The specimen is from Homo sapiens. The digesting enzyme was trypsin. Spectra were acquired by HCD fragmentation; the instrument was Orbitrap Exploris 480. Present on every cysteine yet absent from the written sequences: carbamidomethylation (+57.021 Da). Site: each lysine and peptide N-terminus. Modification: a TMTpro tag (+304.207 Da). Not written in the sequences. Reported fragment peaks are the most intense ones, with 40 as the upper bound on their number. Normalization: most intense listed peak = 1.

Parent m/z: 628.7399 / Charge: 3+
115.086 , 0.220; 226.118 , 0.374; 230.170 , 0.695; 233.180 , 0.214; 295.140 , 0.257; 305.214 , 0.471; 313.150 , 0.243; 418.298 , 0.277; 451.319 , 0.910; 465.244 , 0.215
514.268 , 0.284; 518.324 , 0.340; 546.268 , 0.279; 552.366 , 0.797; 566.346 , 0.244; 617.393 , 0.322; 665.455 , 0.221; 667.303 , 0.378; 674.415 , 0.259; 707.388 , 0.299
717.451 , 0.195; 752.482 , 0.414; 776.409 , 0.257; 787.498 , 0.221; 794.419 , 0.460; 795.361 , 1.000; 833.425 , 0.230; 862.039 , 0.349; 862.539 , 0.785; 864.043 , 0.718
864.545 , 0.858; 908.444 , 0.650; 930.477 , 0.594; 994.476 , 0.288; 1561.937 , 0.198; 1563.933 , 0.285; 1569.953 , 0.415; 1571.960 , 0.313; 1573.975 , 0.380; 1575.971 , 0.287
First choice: GGVVGIKVDK (confidence 0.99)
Modified residues: only the fixed ones
Precursor mass error: -2.5 ppm
Explained intensity: 18%
Protein: Fructose-bisphosphate aldolase A (ALDOA, P04075)
Protein positions: 102-111
Protein's organism: Homo sapiens
Stretches of unproven order: G1-V3, K7-V8
Marked peaks: 451.32 is y1, 305.21 is cleaved tag, 518.32 is b3, 617.39 is b4, 674.42 is b5, 566.35 is y2, 787.50 is b6, 717.45 is b9 2+